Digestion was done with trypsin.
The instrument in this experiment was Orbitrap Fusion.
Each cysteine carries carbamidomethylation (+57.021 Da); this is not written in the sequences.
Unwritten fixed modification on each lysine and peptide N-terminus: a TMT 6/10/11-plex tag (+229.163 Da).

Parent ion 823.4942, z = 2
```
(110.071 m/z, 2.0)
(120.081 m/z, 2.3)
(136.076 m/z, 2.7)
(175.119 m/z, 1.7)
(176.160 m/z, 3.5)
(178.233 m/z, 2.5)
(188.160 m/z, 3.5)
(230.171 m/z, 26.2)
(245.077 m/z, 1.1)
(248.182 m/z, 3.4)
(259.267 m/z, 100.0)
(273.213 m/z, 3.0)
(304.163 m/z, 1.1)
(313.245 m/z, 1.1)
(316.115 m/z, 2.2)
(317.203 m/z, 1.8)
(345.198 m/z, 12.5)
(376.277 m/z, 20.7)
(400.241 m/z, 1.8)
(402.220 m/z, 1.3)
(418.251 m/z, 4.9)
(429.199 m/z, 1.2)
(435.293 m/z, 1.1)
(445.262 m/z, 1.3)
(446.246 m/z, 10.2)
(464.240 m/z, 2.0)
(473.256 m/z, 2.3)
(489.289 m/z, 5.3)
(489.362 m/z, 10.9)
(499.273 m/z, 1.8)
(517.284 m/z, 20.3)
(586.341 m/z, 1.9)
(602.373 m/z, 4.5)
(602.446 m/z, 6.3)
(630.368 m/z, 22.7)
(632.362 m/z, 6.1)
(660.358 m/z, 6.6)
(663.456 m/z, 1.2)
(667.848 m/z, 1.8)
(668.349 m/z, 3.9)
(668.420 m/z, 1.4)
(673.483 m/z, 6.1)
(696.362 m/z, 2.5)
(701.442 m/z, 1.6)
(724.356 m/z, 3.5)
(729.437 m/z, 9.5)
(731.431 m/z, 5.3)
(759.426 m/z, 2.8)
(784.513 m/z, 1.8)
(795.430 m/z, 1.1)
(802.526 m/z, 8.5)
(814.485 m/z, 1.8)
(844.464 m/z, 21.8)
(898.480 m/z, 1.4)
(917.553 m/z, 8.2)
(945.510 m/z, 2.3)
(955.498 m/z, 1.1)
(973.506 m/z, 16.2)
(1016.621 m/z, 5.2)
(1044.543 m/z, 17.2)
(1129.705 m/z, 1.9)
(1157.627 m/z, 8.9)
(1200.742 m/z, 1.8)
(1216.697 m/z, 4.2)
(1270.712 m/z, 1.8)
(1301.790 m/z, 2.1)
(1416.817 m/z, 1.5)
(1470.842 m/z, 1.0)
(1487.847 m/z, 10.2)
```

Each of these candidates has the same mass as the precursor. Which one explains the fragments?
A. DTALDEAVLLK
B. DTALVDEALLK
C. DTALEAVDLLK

B (DTALVDEALLK).

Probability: 99%
Peak annotations: 376.277 [y_1 +K] | 489.362 [y_2 +L] | 602.446 [y_3 +L] | 673.483 [y_4 +A] | 802.526 [y_5 +E] | 917.553 [y_6 +D] | 1016.621 [y_7 +V] | 1129.705 [y_8 +L] | 1200.742 [y_9 +A] | 1301.790 [y_10 +T] | 345.198 [b_1 +D] | 446.246 [b_2 +T] | 517.284 [b_3 +A] | 630.368 [b_4 +L] | 729.437 [b_5 +V] | 844.464 [b_6 +D] | 973.506 [b_7 +E] | 1044.543 [b_8 +A] | 1157.627 [b_9 +L] | 1270.712 [b_10 +L] | 784.513 [y_5-H2O] | 499.273 [b_3-H2O] | 955.498 [b_7-H2O] | 317.203 [a_1] | 418.251 [a_2] | 489.289 [a_3] | 602.373 [a_4] | 701.442 [a_5] | 945.510 [a_7] | 814.485 [p-H2O²⁺] | 245.077 [int(DE)] | 316.115 [int(DEA)] | 429.199 [int(DEAL)] | 230.171 [cleaved tag]